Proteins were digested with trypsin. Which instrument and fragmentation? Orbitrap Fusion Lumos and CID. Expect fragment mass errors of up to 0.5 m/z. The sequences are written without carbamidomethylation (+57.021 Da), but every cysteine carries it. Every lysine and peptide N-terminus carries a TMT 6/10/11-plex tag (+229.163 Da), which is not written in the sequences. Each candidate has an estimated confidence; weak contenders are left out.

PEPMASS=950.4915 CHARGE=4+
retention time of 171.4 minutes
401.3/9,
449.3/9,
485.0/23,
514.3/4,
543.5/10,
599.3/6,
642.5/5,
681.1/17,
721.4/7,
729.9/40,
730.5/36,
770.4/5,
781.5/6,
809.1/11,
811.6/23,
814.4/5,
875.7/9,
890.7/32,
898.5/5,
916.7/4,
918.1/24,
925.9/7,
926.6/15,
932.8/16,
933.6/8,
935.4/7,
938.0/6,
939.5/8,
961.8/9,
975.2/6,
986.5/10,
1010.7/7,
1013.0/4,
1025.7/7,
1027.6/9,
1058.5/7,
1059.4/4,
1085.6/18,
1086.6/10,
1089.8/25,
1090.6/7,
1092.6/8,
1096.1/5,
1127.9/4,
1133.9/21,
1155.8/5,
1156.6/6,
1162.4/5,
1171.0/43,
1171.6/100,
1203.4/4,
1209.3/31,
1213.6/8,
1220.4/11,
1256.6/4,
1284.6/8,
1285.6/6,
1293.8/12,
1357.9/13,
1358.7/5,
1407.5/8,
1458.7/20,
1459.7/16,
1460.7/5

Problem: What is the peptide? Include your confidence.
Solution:
1) AALNSQTAVQFQQYAAQQYPGNYEQQQILIR (confident, 99%)

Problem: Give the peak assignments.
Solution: 401.3 -> y3 | 543.5 -> b9^2+ | 599.3 -> b4 | 642.5 -> y5 | 681.1 -> b11^2+ or y11^2+ | 729.9 -> y12^2+ | 770.4 -> y6 | 809.1 -> b13^2+ | 811.6 -> y13^2+ | 814.4 -> b6 | 875.7 -> y14^2+ | 890.7 -> b14^2+ | 925.9 -> b15^2+ | 939.5 -> y15^2+ | 961.8 -> b16^2+ | 975.2 -> y16^2+ | 986.5 -> b8 | 1025.7 -> b17^2+ | 1027.6 -> y8 | 1085.6 -> b9 | 1086.6 -> b9 isotope | 1089.8 -> b18^2+ | 1171.0 -> b19^2+ | 1213.6 -> b10 | 1220.4 -> y20^2+ | 1284.6 -> y21-H2O^2+ | 1293.8 -> y21^2+ | 1357.9 -> y22^2+ | 1407.5 -> y23^2+ | 1458.7 -> y12 | 1459.7 -> y12 isotope